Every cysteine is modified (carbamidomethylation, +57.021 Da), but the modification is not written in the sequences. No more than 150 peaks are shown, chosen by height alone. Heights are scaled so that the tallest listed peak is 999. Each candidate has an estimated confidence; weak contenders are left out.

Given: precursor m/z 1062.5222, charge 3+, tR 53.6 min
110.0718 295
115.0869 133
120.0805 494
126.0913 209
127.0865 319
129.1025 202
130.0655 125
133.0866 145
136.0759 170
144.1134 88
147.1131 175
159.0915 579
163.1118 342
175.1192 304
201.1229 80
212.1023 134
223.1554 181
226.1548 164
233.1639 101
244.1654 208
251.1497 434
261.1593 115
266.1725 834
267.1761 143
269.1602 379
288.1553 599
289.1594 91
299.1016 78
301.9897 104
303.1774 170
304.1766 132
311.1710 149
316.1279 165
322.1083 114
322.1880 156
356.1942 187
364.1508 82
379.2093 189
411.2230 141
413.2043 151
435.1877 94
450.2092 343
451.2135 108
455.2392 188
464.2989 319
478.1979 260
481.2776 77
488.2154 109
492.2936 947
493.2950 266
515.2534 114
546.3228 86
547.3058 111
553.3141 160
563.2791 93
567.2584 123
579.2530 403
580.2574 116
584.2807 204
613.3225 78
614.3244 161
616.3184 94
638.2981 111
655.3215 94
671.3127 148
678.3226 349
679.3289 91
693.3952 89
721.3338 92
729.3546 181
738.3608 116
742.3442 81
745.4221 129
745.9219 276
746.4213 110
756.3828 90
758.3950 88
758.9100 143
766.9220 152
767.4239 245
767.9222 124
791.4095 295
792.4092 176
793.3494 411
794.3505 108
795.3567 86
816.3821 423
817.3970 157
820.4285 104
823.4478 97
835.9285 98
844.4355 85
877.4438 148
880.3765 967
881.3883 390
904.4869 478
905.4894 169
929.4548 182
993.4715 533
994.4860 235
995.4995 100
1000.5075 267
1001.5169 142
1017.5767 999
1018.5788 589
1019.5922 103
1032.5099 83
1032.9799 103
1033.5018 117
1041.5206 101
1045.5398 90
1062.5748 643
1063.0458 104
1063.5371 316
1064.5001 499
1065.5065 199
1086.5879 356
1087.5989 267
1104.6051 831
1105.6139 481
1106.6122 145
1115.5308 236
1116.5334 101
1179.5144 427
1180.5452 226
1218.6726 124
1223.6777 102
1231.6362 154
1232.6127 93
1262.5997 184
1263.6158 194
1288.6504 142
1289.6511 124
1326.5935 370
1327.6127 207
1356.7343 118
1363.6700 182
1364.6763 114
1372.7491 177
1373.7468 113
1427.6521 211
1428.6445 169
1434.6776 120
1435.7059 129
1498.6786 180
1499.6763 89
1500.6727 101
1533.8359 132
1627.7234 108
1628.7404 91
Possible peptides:
1. HLAGLPSDLISPK(carb)WEATFDALSDVEM(ox)QR 90%
Protein's organism: Streptomyces coelicolor
Measured neutral mass: 3184.545 Da
Order not fixed by the main ion series: H1-L2, P6-D8, P12-K13
Ion assignments:
110.07 → imm. H
120.08 → imm. F
159.09 → imm. W
175.12 → y1+
201.12 → internal IS
223.16 → a2+
251.15 → b2+
269.16 → internal PK(carb)
303.18 → y2+
304.18 → b3-H2O+
316.13 → internal WE
322.19 → b3+
356.19 → internal SPK(carb)
364.15 → internal TFD
379.21 → b4+
413.20 → internal LPSD
435.19 → internal ATFD
450.21 → y3+
451.21 → y3+ M+1
455.24 → internal PK(carb)W
464.30 → a5+
488.22 → internal WEAT
492.29 → b5+
493.30 → b5+ M+1
515.25 → y4-CH4SO+
579.25 → y4+
580.26 → y4+ M+1
584.28 → internal PK(carb)WE
613.32 → internal PSDLIS
614.32 → y5-CH4SO+
655.32 → internal PK(carb)WEA
678.32 → y5+
679.33 → y5+ M+1
729.35 → y6-CH4SO+
791.41 → b8+
792.41 → b8+ M+1
793.35 → y6+
794.35 → y6+ M+1
795.36 → y6+ M+2
816.38 → y7-CH4SO+
835.93 → b15-NH3++
844.44 → b15++
880.38 → y7+
904.49 → b9+
905.49 → b9+ M+1
993.47 → y8+
1000.51 → y9-CH4SO+
1001.52 → y9-CH4SO+ M+1
1017.58 → b10+
1018.58 → b10+ M+1
1032.98 → y17-NH3++
1064.50 → y9+
1065.51 → y9+ M+1
1086.59 → b11-H2O+
1087.60 → b11-H2O+ M+1
1104.61 → b11+
1105.61 → b11+ M+1
1106.61 → b11+ M+2
1115.53 → y10-CH4SO+
1116.53 → y10-CH4SO+ M+1
1179.51 → y10+
1262.60 → y11-CH4SO+
1326.59 → y11+
1372.75 → b13+
1373.75 → b13+ M+1
1427.65 → y12+
1428.64 → y12+ M+1
1434.68 → y13-CH4SO+
1498.68 → y13+
1499.68 → y13+ M+1
1500.67 → y13+ M+2
1627.72 → y14+
1628.74 → y14+ M+1

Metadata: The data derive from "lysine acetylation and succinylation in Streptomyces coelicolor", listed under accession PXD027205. The sample analysed here came from Streptomyces coelicolor. The study maps lysine acetylation and succinylation in Streptomyces coelicolor and tests how deleting the sirtuin-type deacylases CobB1 and CobB2 changes them. Wild type was profiled for the acetylome, and wild type, ∆SccobB1 and ∆SccobB2 were quantified in three biological replicates after antibody enrichment of acetylated or succinylated peptides. The sample: strain: M145; material: mycelium cells; medium: TSB with 50 mM glucose; time: log phase, 2 days. The sample was digested using trypsin. The spectra come from Q Exactive HF-X, and fragmentation was by HCD.